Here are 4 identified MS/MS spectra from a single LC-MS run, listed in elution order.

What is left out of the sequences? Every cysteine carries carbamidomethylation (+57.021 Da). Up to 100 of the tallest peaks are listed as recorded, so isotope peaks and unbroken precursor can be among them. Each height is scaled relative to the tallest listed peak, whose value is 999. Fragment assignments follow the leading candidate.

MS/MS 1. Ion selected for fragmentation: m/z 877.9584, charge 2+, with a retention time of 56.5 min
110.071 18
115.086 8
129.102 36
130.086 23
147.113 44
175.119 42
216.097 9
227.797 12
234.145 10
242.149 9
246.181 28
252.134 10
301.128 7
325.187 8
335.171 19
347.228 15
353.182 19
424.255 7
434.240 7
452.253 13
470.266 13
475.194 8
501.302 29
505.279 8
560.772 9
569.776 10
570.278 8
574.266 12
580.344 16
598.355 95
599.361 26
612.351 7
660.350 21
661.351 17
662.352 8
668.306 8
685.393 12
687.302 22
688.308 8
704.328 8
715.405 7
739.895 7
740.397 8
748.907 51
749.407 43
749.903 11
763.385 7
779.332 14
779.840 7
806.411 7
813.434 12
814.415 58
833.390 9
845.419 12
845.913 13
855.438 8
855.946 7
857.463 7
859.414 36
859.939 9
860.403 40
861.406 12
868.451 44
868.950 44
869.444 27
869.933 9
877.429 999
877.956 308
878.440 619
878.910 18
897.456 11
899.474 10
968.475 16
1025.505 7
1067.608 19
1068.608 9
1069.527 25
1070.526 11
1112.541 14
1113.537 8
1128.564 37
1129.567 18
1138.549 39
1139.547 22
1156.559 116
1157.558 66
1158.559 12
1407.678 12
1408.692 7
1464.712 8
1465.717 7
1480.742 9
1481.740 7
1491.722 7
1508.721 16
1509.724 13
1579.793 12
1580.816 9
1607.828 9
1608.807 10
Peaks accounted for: 147.113 is y1 | 246.181 is y2 | 347.228 is y3 | 501.302 is y5 | 598.355 is y6 | 685.393 is y7 | 857.463 is y9 | 1067.608 is y11 | 612.351 is y12 2+ | 748.907 is y15 2+ | 806.411 is y16 2+ | 687.302 is b7 | 897.456 is b9 | 968.475 is b10 | 1069.527 is b11 | 1156.559 is b12 | 1407.678 is b15 | 1508.721 is b16 | 1607.828 is b17 | 129.102 is y1-H2O | 130.086 is y1-NH3 | 580.344 is y6-H2O | 739.895 is y15-H2O 2+ | 740.397 is y15-NH3 2+ | 1138.549 is b12-H2O | 569.776 is b12-H2O 2+ | 1491.722 is b16-NH3 | 115.086 is a2 | 869.444 is a9 | 1128.564 is a12 | 1480.742 is a16 | 868.451 is precursor-H2O 2+ | 252.134 is PPG internal | 353.182 is PPGT internal | 452.253 is PPGTV internal | 570.278 is b12-H2O 2+ isotope | 599.361 is y6 isotope | 688.308 is b7 isotope | 749.407 is y15 2+ isotope | 749.903 is y15 2+ 2nd isotope | 868.950 is precursor-H2O 2+ isotope | 1068.608 is y11 isotope | 1070.526 is b11 isotope | 1129.567 is a12 isotope | 1139.547 is b12-H2O isotope | 1157.558 is b12 isotope | 1158.559 is b12 2nd isotope | 1408.692 is b15 isotope | 1481.740 is a16 isotope | 1509.724 is b16 isotope
What it could be: {"AADSGERPLATSPPGTVK with an M+1 precursor": "99%"}
Elemental formula: C74H124N22O27 | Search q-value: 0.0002 | From protein: Protein Wiz (Wiz, O88286) | Residues: 1539-1556 | Neutral mass: 1753.902 Da (M+1 peak) | Stretches of unproven order: S4-E6, P8-L9, P14-G15

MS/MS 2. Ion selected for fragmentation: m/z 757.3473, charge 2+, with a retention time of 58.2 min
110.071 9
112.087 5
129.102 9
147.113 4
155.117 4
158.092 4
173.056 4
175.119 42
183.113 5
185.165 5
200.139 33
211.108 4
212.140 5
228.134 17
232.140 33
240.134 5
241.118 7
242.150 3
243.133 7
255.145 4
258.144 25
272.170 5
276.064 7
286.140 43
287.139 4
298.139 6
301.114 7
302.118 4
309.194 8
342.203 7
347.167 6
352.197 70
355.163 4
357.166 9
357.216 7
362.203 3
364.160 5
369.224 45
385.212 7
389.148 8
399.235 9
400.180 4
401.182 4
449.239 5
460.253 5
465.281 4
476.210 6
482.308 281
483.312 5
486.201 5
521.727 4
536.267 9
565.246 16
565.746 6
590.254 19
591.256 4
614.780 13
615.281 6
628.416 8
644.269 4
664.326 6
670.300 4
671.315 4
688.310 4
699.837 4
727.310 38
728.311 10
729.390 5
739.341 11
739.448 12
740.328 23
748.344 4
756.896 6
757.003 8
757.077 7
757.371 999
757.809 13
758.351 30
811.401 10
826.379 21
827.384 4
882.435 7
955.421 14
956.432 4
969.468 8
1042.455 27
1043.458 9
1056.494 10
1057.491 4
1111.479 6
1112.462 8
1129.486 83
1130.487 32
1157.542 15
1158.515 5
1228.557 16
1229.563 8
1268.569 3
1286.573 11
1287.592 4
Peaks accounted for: 175.119 is y1 | 232.140 is y2 | 347.167 is y3 | 476.210 is y4 | 590.254 is y5 | 727.310 is y6 | 826.379 is y7 | 955.421 is y8 | 1042.455 is y9 | 521.727 is y9 2+ | 1129.486 is y10 | 565.246 is y10 2+ | 1228.557 is y11 | 614.780 is y11 2+ | 699.837 is y13 2+ | 173.056 is b2 | 286.140 is b3 | 688.310 is b7 | 158.092 is y1-NH3 | 1111.479 is y10-H2O | 1112.462 is y10-NH3 | 258.144 is a3 | 748.344 is precursor-H2O 2+ | 357.216 is GLVS internal | 110.071 is immonium H | 112.087 is immonium R-NH3 | 565.746 is y10 2+ isotope | 591.256 is y5 isotope | 615.281 is y11 2+ isotope | 728.311 is y6 isotope | 827.384 is y7 isotope | 956.432 is y8 isotope | 1043.458 is y9 isotope | 1130.487 is y10 isotope | 1229.563 is y11 isotope
What it could be: {"N[Deamidated]GLVSSEVHNEDGR": "99%"}
Elemental formula: C60H96N20O26 | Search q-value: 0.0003 | From protein: Transmembrane protein 106B (Tmem106b, Q80X71) | Residues: 29-42 | Neutral mass: 1512.680 Da | Stretches of unproven order: none

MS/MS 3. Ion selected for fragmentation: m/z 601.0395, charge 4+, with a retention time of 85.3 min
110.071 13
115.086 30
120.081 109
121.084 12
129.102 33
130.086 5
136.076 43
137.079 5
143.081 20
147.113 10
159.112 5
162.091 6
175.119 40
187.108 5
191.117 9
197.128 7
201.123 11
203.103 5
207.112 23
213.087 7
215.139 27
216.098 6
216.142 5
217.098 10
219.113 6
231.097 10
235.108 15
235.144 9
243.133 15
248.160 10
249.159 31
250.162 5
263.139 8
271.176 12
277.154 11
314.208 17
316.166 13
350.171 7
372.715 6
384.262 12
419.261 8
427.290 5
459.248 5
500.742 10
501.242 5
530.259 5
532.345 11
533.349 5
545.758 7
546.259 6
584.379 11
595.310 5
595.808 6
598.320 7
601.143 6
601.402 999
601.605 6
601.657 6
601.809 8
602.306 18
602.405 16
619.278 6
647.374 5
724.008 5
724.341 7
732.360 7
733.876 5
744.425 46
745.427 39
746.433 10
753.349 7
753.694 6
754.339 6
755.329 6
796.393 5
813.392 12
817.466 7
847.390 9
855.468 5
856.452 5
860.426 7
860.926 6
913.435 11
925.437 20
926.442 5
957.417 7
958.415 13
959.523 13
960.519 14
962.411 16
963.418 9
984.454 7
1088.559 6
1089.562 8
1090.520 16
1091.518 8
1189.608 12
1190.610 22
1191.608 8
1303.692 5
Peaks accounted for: 175.119 is y1 | 459.248 is y3 | 619.278 is y4 | 732.360 is y5 | 847.390 is y6 | 962.411 is y7 | 1090.520 is y8 | 545.758 is y8 2+ | 860.426 is y14 2+ | 753.349 is y19 3+ | 143.081 is b2 | 115.086 is a2 | 110.071 is immonium H | 120.081 is immonium F | 121.084 is immonium F isotope | 546.259 is y8 2+ isotope | 860.926 is y14 2+ isotope | 963.418 is y7 isotope | 1091.518 is y8 isotope
What it could be: {"AAAQDSHSSIQTIKDDLCHFR with an M+1 precursor": "98%"}
Elemental formula: C100H158N32O35S | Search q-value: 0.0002 | From protein: RB1-inducible coiled-coil protein 1 (Rb1cc1, Q9ESK9) | Residues: 802-822 | Neutral mass: 2400.129 Da (M+1 peak) | Stretches of unproven order: A3-H7, S8-I13, H19-F20

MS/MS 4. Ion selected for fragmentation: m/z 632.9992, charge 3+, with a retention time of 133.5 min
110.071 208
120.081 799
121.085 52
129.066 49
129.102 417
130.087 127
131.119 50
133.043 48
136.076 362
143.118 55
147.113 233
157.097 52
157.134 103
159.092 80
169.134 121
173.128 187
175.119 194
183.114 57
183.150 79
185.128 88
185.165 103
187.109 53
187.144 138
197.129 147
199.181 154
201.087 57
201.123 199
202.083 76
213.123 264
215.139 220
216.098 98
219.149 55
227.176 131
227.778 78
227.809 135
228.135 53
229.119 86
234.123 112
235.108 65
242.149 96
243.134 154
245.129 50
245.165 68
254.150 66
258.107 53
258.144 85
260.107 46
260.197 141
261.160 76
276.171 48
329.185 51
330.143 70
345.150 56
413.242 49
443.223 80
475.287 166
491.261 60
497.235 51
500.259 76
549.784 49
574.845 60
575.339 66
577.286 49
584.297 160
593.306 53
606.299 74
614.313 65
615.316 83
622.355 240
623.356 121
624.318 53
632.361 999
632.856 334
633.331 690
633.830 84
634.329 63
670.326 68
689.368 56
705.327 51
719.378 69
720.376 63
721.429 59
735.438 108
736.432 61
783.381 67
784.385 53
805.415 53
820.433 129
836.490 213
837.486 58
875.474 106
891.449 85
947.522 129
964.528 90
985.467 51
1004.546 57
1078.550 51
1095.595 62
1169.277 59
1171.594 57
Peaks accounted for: 147.113 is y1 | 260.197 is y2 | 475.287 is y4 | 622.355 is y5 | 735.438 is y6 | 836.490 is y7 | 1095.595 is y9 | 202.083 is b2 | 330.143 is b3 | 443.223 is b4 | 129.102 is y1-H2O | 130.087 is y1-NH3 | 947.522 is y8-NH3 | 1078.550 is y9-NH3 | 497.235 is b5-NH3 | 120.081 is immonium F | 121.085 is immonium F isotope | 623.356 is y5 isotope | 837.486 is y7 isotope
What it could be: {"NSQLASSIMQTLFSQLK with an M+1 precursor": "98%"}
Elemental formula: C82H138N22O27S | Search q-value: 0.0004 | From protein: Fanconi anemia group I protein homolog (Fanci, Q8K368) | Residues: 615-631 | Neutral mass: 1895.976 Da (M+1 peak) | Stretches of unproven order: N1-S2, A5-I8, M9-Q10, S14-Q15

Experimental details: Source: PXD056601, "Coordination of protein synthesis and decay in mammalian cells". Source species: Mus musculus. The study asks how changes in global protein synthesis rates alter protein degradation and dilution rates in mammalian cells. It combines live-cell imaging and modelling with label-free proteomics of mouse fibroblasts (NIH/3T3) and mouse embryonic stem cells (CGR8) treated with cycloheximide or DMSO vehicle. Digestion: trypsin. For these measurements the instrument was Orbitrap Exploris 480 and fragmentation was done by HCD.